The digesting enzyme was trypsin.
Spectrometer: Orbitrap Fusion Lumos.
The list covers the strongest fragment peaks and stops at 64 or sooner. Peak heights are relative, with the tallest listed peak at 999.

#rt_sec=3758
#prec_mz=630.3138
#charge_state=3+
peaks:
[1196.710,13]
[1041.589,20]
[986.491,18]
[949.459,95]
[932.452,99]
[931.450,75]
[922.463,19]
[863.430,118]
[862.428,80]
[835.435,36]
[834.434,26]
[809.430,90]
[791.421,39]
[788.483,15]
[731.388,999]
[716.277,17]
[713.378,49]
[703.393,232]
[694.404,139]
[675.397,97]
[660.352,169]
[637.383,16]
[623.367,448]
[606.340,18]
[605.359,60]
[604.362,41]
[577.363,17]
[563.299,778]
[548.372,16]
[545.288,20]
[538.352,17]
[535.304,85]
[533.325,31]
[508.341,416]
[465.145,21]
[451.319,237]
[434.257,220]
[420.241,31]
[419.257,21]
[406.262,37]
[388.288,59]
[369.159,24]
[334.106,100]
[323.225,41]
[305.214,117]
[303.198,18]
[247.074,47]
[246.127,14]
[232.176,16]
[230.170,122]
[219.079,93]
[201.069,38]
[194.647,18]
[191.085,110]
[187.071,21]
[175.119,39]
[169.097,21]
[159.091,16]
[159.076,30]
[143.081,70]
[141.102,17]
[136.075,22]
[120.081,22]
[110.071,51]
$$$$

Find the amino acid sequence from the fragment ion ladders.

The precursor's neutral mass is 1887.920 Da, given m/z 630.3138 and charge 3+.

y series, read from the C-terminus, beginning at water plus a proton (19.018):
y1 451.319: +432.301 = K(+304.21)
y2 508.341: +57.022 = G
y3 623.367: +115.026 = a gap consistent with D
y4 694.404: +71.037 = A
y5 809.430: +115.026 = D
From the final y ion to the full peptide (MH+): 1079.50 = a gap of unknown composition

We read the b series from the N-terminus, starting from a proton (1.007):
b1 434.257: +433.250 = E with the terminal +304.21
b2 563.299: +129.042 = E
b3 660.352: +97.053 = P
b4 731.388: +71.036 = A
b5 862.428: +131.040 = M
b6 949.459: +87.031 = S

From b 949.459, y 809.430 and the neutral mass: 131.05 = M

That gives [TMTpro]-EEPAMSMDA[115.026 Da]GK[TMTpro]; these steps do not settle the rest.

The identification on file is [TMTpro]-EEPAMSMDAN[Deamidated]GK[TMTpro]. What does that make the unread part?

115.026: N[Deamidated], 115.027 by calculation
Peptide mass: 1887.920 Da (calculated).

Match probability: 99%
Labelled peaks:
  451.319 y1+
  508.341 y2+
  623.367 y3+
  694.404 y4+
  809.430 y5+
  434.257 b1+
  563.299 b2+
  660.352 b3+
  731.388 b4+
  862.428 b5+
  949.459 b6+
  605.359 y3-H2O+
  606.340 y3-NH3+
  791.421 y5-H2O+
  922.463 y6-H2O+
  545.288 b2-H2O+
  713.378 b4-H2O+
  931.450 b6-H2O+
  406.262 a1+
  535.304 a2+
  703.393 a4+
  834.434 a5+
  141.102 int(PA-CO)
  159.076 int(DA-CO)
  169.097 int(PA)
  187.071 int(DA)
  191.085 int(MS-CO)
  201.069 int(MS-H2O)
  219.079 int(MS)
  247.074 int(MD)
  334.106 int(SMD)
  465.145 int(MSMD)
  305.214 cleaved tag